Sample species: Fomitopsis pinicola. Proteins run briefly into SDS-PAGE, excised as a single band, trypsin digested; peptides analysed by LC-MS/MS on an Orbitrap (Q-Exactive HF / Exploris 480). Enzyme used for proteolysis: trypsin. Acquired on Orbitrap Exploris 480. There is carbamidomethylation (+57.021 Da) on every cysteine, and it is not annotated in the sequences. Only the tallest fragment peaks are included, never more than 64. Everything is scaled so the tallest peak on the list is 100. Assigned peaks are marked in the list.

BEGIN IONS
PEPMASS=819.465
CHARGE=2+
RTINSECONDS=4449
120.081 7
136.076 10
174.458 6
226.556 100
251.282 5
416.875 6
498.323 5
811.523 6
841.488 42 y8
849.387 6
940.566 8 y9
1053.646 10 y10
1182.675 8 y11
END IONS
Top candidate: GEVGIELVPQGTLVAR
Confidence: 45%
Runners-up: GEVGIEIVPQGTLVAR (confidence 45%)
These differ only by I and L, which have the same mass.
Neutral mass: 1636.915 Da